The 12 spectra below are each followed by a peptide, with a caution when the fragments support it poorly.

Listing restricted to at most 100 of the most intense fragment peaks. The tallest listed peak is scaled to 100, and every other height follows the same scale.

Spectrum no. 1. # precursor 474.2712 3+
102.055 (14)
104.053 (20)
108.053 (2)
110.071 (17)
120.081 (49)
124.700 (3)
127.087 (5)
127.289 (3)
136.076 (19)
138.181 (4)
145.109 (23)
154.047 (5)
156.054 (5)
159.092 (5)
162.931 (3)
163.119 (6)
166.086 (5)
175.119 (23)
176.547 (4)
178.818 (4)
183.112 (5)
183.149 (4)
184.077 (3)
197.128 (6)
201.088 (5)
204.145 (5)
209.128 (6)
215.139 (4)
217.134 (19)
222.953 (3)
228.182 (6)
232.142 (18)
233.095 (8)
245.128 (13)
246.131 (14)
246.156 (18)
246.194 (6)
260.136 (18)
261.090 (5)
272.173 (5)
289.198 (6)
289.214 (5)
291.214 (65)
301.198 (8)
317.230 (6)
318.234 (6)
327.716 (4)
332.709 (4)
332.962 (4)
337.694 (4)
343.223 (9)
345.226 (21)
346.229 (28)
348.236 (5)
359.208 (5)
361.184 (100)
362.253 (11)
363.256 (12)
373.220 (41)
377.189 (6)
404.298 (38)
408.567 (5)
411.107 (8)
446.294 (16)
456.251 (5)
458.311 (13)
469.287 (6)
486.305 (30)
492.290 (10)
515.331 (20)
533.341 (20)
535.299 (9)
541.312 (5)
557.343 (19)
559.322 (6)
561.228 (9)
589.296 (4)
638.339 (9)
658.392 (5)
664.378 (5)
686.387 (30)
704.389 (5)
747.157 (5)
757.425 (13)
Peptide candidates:
1. [+144.1021]-DLIAEAMEIK[+144.1021] (99%)
What each peak is: [(291.214, "y1"), (373.220, "b2"), (404.298, "y2"), (486.305, "b3"), (686.387, "b5"), (145.109, "tag ion"), (345.226, "a2"), (104.053, "imm M"), (533.341, "y3"), (515.331, "y3-18"), (557.343, "b4"), (232.142, "a1"), (260.136, "b1"), (102.055, "imm E"), (458.311, "a3"), (757.425, "b6"), (664.378, "y4"), (359.208, "y5-18^2"), (658.392, "a5")]

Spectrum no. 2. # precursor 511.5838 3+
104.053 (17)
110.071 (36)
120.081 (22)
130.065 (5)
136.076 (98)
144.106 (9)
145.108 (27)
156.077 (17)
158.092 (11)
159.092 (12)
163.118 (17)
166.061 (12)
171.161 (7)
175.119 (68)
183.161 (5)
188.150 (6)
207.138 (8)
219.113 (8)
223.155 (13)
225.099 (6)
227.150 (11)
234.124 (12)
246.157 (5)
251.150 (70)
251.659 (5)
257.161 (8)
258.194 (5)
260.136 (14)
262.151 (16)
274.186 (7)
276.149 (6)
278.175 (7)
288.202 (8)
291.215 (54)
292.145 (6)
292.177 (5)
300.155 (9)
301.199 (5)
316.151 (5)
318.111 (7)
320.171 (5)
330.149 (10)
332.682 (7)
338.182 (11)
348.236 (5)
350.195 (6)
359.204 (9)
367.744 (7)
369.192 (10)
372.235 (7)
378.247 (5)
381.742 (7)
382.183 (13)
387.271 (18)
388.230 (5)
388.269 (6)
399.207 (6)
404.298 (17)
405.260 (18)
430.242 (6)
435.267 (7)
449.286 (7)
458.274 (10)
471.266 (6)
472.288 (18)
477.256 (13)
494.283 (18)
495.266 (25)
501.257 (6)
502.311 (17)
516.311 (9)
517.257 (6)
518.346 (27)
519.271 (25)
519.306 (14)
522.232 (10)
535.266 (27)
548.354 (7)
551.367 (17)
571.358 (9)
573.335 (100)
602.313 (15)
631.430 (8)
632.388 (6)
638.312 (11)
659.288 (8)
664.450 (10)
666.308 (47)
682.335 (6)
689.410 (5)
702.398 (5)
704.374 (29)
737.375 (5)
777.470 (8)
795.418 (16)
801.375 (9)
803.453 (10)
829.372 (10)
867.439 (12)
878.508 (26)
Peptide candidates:
1. [+144.1021]-M[+15.9949]VSGMYMGELVR (60%)
2. [+144.1021]-MVSGM[+15.9949]YMGELVR (40%)
What each peak is for the leading candidate: [(573.335, "y5"), (136.076, "imm Y"), (175.119, "y1"), (666.308, "b5"), (704.374, "y6"), (145.108, "tag ion"), (535.266, "b4"), (387.271, "y3"), (104.053, "imm M"), (867.439, "y7"), (158.092, "y1-17"), (638.312, "a5"), (829.372, "b6"), (300.155, "int GEL"), (516.311, "y4"), (801.375, "a6"), (257.161, "y2-17"), (274.186, "y2"), (318.111, "int MGE"), (471.266, "b4-64"), (292.145, "b1"), (517.257, "b4-18")]

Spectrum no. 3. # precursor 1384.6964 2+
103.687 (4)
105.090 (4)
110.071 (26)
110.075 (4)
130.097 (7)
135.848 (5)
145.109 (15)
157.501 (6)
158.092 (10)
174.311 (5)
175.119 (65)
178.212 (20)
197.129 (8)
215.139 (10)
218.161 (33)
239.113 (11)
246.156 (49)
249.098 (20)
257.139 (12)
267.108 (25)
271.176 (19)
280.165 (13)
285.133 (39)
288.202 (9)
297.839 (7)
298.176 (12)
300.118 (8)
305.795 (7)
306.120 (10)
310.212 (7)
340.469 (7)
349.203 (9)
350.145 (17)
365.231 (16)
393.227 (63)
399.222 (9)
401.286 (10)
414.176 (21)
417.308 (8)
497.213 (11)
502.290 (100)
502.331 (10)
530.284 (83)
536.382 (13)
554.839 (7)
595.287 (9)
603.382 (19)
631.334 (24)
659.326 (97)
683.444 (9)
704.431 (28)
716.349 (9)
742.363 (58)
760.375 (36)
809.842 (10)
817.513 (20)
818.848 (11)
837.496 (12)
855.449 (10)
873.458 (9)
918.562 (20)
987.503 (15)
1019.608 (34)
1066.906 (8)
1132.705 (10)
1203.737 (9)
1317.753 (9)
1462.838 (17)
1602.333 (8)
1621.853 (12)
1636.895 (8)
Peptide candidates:
1. [+144.1021]-TFHETLNC[+57.0215]C[+57.0215]GSNALTTLTTTILR (99%)
What each peak is: [(502.290, "a3"), (659.326, "b4"), (530.284, "b3"), (175.119, "y1"), (393.227, "b2"), (742.363, "b5-18"), (246.156, "b1"), (285.133, "int FH"), (760.375, "b5"), (1019.608, "y9"), (218.161, "a1"), (704.431, "y6"), (110.071, "imm H"), (267.108, "int HE"), (631.334, "a4"), (414.176, "int FHE"), (817.513, "y7"), (918.562, "y8"), (249.098, "int HE-18"), (603.382, "y5"), (271.176, "y2-17"), (365.231, "a2"), (987.503, "b7"), (145.109, "tag ion"), (257.139, "int FH-28"), (1621.853, "y15"), (239.113, "int HE-28"), (818.848, "b13^2"), (502.331, "y4"), (215.139, "int TL"), (809.842, "b13-18^2"), (855.449, "b6-18"), (158.092, "y1-17"), (1132.705, "y10"), (401.286, "y3"), (288.202, "y2"), (1203.737, "y11"), (873.458, "b6"), (197.129, "int TL-18")]

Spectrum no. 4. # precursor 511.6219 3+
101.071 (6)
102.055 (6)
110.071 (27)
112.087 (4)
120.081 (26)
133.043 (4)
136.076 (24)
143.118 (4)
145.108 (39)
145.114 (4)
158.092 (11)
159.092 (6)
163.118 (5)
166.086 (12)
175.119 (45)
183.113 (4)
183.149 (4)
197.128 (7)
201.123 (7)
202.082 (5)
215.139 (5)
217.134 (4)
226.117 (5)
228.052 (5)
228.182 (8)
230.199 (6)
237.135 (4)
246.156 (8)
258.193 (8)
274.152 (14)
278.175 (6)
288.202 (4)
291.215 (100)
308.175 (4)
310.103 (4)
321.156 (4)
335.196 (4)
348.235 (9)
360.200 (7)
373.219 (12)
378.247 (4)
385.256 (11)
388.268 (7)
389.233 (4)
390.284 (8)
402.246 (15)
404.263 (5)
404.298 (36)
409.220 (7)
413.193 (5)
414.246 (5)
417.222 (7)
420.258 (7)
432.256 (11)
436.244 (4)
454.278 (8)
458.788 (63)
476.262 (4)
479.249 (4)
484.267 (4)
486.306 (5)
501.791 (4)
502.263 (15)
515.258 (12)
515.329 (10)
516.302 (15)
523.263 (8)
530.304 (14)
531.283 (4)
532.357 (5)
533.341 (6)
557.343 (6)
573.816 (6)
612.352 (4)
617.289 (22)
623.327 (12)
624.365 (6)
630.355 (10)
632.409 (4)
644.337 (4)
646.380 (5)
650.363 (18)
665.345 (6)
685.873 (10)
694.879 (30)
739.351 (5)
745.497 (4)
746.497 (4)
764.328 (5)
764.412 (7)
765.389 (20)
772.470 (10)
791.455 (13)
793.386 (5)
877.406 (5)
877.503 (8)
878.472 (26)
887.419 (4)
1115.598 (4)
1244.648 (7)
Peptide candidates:
1. [+144.1021]-ELDDLK[+144.1021]ENLR (99%)
What each peak is: [(458.788, "y6^2"), (175.119, "y1"), (145.108, "tag ion"), (617.289, "b4"), (516.302, "y7^2"), (502.263, "b3"), (402.246, "y3"), (274.152, "b1"), (623.327, "b8^2"), (158.092, "y1-17"), (515.329, "int LK[+144.1021]E"), (630.355, "y9^2"), (246.156, "a1"), (573.816, "y8^2"), (102.055, "imm E"), (501.791, "b6^2"), (288.202, "y2"), (112.087, "imm R-17"), (531.283, "y4")]

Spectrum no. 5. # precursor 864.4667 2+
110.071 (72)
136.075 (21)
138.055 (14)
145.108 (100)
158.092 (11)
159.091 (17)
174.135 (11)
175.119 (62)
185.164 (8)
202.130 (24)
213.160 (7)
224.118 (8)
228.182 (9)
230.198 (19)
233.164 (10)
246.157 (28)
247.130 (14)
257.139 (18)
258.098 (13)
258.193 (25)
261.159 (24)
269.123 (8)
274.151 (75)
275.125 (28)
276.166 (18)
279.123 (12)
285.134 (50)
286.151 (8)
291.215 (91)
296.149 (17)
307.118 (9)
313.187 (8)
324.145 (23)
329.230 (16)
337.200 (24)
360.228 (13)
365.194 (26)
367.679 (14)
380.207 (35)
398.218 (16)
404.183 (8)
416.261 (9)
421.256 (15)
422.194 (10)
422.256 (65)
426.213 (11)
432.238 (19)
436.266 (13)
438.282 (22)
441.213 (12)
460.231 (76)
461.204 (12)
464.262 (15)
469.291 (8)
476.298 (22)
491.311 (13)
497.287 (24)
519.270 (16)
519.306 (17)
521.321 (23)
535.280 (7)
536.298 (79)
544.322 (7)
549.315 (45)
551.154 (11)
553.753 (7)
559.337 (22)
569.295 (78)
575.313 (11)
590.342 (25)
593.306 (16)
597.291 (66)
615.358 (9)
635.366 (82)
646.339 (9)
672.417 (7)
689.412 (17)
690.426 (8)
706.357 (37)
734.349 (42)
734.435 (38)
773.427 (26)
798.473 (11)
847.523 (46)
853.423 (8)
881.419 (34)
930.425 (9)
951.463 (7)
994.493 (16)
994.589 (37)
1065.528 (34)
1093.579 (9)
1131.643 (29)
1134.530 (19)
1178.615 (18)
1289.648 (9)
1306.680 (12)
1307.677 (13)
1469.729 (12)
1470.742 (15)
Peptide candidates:
1. [+144.1021]-EWHHFLVVNMK[+144.1021] (99%)
What each peak is: [(145.108, "tag ion"), (291.215, "y1"), (635.366, "y4"), (536.298, "y3"), (569.295, "a3"), (460.231, "b2"), (274.151, "b1"), (110.071, "imm H"), (597.291, "b3"), (422.256, "y2"), (285.134, "int HF"), (847.523, "y6"), (734.349, "b4"), (734.435, "y5"), (706.357, "a4"), (994.589, "y7"), (881.419, "b5"), (1131.643, "y8"), (246.157, "a1"), (275.125, "int HH"), (497.287, "int HFLV"), (261.159, "int FL"), (324.145, "int WH"), (432.238, "a2"), (257.139, "int HF-28"), (159.091, "imm W"), (296.149, "int WH-28"), (398.218, "int HFL"), (994.493, "b6"), (519.270, "y3-17"), (247.130, "int HH-28"), (1307.677, "b9+i"), (360.228, "int FLV"), (1306.680, "b9"), (461.204, "int WHH"), (441.213, "b5^2"), (422.194, "int HHF"), (233.164, "int FL-28"), (1093.579, "b7"), (1289.648, "b9-17"), (313.187, "int VVN"), (853.423, "a5"), (185.164, "int LV-28"), (535.280, "int HHFL"), (213.160, "int LV")]

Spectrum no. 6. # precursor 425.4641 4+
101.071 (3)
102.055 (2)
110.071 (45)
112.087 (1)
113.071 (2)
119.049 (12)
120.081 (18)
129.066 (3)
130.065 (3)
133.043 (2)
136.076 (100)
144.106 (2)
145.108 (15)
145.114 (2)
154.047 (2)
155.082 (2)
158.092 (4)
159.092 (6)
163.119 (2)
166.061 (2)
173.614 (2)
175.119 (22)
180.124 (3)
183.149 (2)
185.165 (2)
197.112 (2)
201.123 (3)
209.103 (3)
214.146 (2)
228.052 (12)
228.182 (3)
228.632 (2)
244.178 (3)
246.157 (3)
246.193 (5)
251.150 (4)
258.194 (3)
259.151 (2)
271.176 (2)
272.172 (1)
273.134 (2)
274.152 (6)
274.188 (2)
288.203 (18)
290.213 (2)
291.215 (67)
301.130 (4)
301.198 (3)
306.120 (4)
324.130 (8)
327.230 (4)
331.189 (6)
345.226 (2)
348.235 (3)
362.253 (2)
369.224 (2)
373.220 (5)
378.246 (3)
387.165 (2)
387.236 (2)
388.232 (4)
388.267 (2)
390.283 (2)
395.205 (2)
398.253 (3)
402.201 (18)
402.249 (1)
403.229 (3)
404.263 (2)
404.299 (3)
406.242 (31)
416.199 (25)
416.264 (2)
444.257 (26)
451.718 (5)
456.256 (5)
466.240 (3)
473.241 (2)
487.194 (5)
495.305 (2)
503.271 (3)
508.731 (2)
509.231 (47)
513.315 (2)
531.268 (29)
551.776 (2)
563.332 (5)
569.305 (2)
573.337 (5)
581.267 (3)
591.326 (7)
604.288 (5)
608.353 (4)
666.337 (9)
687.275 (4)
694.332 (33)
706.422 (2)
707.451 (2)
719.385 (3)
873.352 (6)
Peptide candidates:
1. [+144.1021]-WAEYHADIYDK[+144.1021] (99%)
What each peak is: [(136.076, "imm Y"), (291.215, "y1"), (509.231, "b7^2"), (110.071, "imm H"), (694.332, "b4"), (406.242, "y2"), (531.268, "b3"), (416.199, "b5^2"), (145.108, "tag ion"), (666.337, "a4"), (324.130, "int HAD"), (159.092, "imm W"), (331.189, "b1"), (451.718, "b6^2"), (487.194, "int YHAD"), (388.232, "y2-18"), (301.130, "int YH"), (209.103, "int HA"), (503.271, "a3"), (273.134, "int YH-28"), (274.188, "y1-17"), (102.055, "imm E"), (569.305, "y3")]

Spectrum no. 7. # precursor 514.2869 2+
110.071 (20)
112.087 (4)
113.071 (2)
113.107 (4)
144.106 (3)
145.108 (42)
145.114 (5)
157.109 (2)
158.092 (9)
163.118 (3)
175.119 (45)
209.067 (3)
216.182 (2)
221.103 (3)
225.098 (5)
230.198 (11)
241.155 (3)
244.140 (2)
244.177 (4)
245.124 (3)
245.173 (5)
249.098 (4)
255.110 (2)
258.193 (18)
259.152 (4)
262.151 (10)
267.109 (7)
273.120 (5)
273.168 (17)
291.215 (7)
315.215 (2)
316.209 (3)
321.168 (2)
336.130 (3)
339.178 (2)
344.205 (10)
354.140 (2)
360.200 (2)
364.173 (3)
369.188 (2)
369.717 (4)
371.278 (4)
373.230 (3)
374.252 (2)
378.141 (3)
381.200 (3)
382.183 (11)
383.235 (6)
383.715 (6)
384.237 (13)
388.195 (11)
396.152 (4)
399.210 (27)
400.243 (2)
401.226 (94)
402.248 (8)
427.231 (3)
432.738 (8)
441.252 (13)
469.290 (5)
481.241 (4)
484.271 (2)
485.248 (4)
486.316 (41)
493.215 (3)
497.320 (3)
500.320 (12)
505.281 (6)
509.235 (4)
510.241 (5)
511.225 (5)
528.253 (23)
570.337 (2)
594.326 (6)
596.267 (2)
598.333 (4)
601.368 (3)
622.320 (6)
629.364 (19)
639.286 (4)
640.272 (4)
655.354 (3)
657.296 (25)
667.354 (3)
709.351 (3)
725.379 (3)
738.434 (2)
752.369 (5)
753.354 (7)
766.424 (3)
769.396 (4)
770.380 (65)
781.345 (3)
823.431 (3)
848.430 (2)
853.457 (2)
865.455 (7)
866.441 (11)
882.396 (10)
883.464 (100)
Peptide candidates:
1. [+144.1021]-LLEEHSR (98%)
What each peak is: [(770.380, "y6"), (175.119, "y1"), (145.108, "tag ion"), (399.210, "y3"), (657.296, "y5"), (528.253, "y4"), (110.071, "imm H"), (629.364, "b4"), (258.193, "b1"), (500.320, "b3"), (230.198, "a1"), (382.183, "y3-17"), (262.151, "y2"), (158.092, "y1-17"), (753.354, "y6-17"), (383.715, "b5^2"), (505.281, "prec-18^2"), (510.241, "y4-18"), (752.369, "y6-18"), (511.225, "y4-17"), (371.278, "b2"), (639.286, "y5-18"), (112.087, "imm R-17"), (509.235, "int LEEH"), (396.152, "int EEH"), (640.272, "y5-17"), (378.141, "int EEH-18"), (245.124, "y2-17"), (601.368, "a4"), (766.424, "b5"), (381.200, "y3-18"), (427.231, "b6^2"), (336.130, "int EHS-18"), (853.457, "b6"), (157.109, "y1-18"), (354.140, "int EHS"), (244.140, "y2-18")]

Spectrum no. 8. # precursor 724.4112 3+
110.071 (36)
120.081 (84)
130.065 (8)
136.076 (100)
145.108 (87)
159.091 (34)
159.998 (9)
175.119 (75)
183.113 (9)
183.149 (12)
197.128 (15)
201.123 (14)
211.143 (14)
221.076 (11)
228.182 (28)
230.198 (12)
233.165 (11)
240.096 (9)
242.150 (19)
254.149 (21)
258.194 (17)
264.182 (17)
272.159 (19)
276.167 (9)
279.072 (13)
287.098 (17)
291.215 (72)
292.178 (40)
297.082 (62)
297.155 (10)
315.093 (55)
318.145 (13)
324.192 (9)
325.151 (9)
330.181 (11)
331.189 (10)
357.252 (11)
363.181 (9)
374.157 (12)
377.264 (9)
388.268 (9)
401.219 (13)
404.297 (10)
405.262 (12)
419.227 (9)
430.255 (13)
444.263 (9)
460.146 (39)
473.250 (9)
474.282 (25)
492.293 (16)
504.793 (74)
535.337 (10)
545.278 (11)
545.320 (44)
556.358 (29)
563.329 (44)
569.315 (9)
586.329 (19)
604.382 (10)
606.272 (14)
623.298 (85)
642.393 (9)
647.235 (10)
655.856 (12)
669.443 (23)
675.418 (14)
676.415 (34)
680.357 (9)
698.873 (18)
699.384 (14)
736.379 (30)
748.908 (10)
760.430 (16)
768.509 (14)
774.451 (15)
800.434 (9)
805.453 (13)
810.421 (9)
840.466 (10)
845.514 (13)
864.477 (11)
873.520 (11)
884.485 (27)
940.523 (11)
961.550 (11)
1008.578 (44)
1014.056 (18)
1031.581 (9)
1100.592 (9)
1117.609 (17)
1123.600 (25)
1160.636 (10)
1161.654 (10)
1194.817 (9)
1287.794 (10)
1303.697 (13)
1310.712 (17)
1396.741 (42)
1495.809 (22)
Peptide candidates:
1. [+144.1021]-FLSAIVSSVDK[+144.1021]IPYGMR (99%)
What each peak is: [(136.076, "imm Y"), (145.108, "tag ion"), (623.298, "y5"), (120.081, "imm F"), (175.119, "y1"), (504.793, "y7^2"), (545.320, "b4-18"), (563.329, "b4"), (1008.578, "y7"), (1396.741, "y11"), (292.178, "b1"), (676.415, "b5"), (736.379, "y6"), (1123.600, "y8"), (474.282, "b3-18"), (1495.809, "y12"), (254.149, "int LSA-18"), (272.159, "int LSA"), (698.873, "y11^2"), (264.182, "a1"), (492.293, "b3"), (201.123, "int LS"), (211.143, "int IP"), (606.272, "y5-17"), (318.145, "int PYG"), (183.149, "int IP-28"), (405.262, "b2"), (940.523, "y16^2"), (535.337, "a4"), (840.466, "y14^2"), (377.264, "a2"), (363.181, "y3"), (183.113, "int LS-18")]

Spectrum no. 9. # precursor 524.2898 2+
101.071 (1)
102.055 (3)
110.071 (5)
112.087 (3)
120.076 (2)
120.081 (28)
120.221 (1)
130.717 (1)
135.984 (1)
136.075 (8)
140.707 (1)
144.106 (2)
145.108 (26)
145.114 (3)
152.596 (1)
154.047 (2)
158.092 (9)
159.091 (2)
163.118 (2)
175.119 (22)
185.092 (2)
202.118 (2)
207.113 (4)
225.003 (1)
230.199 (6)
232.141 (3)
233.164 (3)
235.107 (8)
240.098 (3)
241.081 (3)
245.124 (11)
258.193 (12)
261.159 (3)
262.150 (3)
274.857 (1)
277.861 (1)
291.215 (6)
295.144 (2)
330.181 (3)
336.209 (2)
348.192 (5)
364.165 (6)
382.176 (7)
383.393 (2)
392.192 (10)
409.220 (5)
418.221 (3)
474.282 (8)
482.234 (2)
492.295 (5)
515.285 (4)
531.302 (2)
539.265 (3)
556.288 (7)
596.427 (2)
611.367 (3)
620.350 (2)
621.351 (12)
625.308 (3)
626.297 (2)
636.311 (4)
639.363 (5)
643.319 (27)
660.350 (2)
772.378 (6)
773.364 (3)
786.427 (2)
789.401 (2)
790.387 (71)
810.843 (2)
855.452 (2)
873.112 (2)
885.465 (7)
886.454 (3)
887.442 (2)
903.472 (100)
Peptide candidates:
1. [+144.1021]-LFSFFSR (99%)
What each peak is: [(790.387, "y6"), (120.081, "imm F"), (643.319, "y5"), (145.108, "tag ion"), (175.119, "y1"), (258.193, "b1"), (621.351, "b4-18"), (245.124, "y2-17"), (392.192, "y3-17"), (158.092, "y1-17"), (474.282, "b3-18"), (235.107, "int FS"), (556.288, "y4"), (382.176, "int FSF"), (364.165, "int FSF-18"), (230.199, "a1"), (772.378, "y6-18"), (409.220, "y3"), (639.363, "b4"), (492.295, "b3"), (207.113, "int FS-28"), (515.285, "prec-18^2"), (539.265, "y4-17"), (611.367, "a4"), (773.364, "y6-17"), (262.150, "y2"), (625.308, "y5-18"), (112.087, "imm R-17"), (626.297, "y5-17"), (855.452, "b6-18"), (295.144, "int FF"), (786.427, "b5")]

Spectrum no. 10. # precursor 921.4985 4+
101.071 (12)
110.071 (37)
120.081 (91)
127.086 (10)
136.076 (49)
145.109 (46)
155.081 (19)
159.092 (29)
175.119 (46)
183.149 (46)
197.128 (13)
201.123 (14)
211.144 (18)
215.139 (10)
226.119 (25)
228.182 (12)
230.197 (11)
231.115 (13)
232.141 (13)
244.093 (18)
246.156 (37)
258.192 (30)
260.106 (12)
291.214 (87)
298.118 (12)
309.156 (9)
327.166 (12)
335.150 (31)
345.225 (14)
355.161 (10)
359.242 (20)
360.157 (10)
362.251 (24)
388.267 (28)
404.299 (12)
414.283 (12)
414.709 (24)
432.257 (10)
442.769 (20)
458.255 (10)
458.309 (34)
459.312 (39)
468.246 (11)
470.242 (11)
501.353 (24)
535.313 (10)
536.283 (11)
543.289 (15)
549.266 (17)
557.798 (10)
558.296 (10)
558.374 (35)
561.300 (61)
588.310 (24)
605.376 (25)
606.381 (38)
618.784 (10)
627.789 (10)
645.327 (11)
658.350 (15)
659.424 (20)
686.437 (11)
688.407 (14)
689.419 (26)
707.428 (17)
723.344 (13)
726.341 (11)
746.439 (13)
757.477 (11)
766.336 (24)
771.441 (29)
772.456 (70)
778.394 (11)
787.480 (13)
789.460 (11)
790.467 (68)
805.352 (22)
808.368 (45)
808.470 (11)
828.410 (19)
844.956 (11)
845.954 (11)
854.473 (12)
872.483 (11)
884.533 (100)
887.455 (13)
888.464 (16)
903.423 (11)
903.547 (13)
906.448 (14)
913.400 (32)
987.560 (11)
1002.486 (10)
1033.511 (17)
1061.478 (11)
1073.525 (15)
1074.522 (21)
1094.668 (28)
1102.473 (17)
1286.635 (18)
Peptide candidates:
1. [+144.1021]-SLSEPLTGNAGDISGTIGPIMQFSAPIPGATGPIK[+144.1021] (90%)
What each peak is: [(884.533, "y8"), (120.081, "imm F"), (291.214, "y1"), (561.300, "b4"), (145.109, "tag ion"), (558.374, "y4"), (771.441, "b6"), (1094.668, "y10"), (226.119, "int PGA"), (501.353, "y3"), (442.769, "y8^2"), (659.424, "y5"), (1286.635, "b12"), (244.093, "int AGD"), (543.289, "b4-18"), (658.350, "b5"), (345.225, "b2"), (787.480, "y7"), (232.141, "b1"), (327.166, "int PGAT"), (404.299, "y2"), (854.473, "b7-18"), (101.071, "imm Q"), (872.483, "b7"), (470.242, "int PIMQ"), (432.257, "b3")]

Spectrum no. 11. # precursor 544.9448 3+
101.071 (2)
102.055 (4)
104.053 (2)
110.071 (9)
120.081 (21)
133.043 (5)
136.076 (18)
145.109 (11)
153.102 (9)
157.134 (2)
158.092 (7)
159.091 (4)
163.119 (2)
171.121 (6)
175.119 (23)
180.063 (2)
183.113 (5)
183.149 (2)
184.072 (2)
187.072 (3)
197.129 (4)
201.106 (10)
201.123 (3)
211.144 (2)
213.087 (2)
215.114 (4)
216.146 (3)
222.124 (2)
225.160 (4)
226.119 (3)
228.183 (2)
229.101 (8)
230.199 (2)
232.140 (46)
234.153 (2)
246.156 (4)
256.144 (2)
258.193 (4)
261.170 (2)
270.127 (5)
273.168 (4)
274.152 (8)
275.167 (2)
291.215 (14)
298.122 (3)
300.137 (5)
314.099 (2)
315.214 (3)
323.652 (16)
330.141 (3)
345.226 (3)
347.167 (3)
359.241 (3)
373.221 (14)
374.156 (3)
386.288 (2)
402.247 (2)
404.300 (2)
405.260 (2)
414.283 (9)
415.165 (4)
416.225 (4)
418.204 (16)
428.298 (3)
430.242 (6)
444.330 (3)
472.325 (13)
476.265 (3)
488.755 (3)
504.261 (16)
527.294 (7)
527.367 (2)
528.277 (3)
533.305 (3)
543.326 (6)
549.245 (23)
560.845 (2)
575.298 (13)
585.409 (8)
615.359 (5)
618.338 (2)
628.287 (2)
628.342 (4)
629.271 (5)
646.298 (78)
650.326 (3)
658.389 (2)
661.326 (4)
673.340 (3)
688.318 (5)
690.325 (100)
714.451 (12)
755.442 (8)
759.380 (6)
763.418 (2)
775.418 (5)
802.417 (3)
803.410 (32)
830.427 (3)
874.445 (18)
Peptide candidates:
1. [+144.1021]-EVMADLALPMADGR (99%)
What each peak is: [(690.325, "b5"), (646.298, "y6"), (232.140, "y2"), (803.410, "b6"), (175.119, "y1"), (549.245, "y5"), (874.445, "b7"), (504.261, "b3"), (418.204, "y4"), (323.652, "y6^2"), (373.221, "b2"), (575.298, "b4"), (145.109, "tag ion"), (201.106, "int PM-28"), (274.152, "b1"), (229.101, "int PM"), (158.092, "y1-17"), (759.380, "y7"), (629.271, "y6-17"), (775.418, "a6"), (300.137, "int PMA"), (415.165, "int PMAD"), (102.055, "imm E"), (246.156, "a1"), (215.114, "y2-17"), (347.167, "y3"), (345.226, "a2"), (476.265, "a3"), (330.141, "y3-17"), (830.427, "y8"), (187.072, "int AD"), (628.287, "y6-18"), (183.149, "int LP-28"), (211.144, "int LP"), (104.053, "imm M")]

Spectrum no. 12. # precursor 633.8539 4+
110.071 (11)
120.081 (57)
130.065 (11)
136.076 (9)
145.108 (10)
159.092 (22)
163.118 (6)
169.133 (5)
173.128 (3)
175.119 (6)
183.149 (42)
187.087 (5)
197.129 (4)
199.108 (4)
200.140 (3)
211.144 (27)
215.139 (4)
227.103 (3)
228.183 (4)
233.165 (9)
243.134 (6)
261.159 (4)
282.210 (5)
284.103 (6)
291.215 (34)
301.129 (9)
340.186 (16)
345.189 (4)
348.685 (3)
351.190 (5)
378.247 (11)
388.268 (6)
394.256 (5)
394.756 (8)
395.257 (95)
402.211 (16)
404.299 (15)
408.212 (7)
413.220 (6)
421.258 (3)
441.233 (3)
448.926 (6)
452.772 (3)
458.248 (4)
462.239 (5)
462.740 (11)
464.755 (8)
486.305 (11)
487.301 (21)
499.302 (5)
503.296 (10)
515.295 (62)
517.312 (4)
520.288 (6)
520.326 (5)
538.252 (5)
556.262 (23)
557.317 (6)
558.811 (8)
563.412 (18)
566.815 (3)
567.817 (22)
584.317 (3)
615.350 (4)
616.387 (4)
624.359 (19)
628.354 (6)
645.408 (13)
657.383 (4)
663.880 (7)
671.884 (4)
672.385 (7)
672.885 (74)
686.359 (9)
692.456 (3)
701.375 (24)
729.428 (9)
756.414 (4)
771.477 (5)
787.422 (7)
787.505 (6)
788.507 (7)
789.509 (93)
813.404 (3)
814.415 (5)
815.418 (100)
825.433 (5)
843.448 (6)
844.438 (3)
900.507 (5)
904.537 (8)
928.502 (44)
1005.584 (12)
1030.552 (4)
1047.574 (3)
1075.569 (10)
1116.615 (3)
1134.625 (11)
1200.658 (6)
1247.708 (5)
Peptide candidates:
1. [+144.1021]-AEGLWNLFLPLETDPEK[+144.1021]K[+144.1021] (99%)
What each peak is: [(815.418, "b6"), (395.257, "y4^2"), (789.509, "y4"), (672.885, "y9^2"), (515.295, "b4"), (120.081, "imm F"), (928.502, "b7"), (183.149, "int LP-28"), (291.215, "y1"), (211.144, "int LP"), (701.375, "b5"), (556.262, "int PLETD"), (159.092, "imm W"), (567.817, "y7^2"), (487.301, "a4"), (624.359, "y8^2"), (563.412, "y2"), (402.211, "b3"), (340.186, "int PLE"), (1005.584, "y6"), (1134.625, "y7"), (503.296, "y6^2"), (1075.569, "b8"), (145.108, "tag ion"), (729.428, "y10^2"), (233.165, "int LF-28"), (301.129, "int WN"), (904.537, "y5"), (558.811, "y7-18^2"), (787.422, "a6"), (663.880, "y9-18^2"), (243.134, "int LE"), (448.926, "y9^3"), (900.507, "a7"), (499.302, "int PEK[+144.1021]"), (1247.708, "y8"), (282.210, "y2^2"), (261.159, "int LF"), (615.350, "y8-18^2"), (215.139, "int LE-28"), (345.189, "b2"), (199.108, "int PE-28"), (441.233, "int PLET"), (227.103, "int PE"), (452.772, "y5^2"), (1116.615, "y7-18"), (692.456, "y3"), (1047.574, "a8")]

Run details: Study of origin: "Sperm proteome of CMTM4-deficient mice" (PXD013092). The sample originates from Mus musculus. The sample: material: sperm; itraq mix: Cmtm4 knockout and wild type. Peptides were produced with trypsin as the protease. Mass spectrometer used: Q Exactive.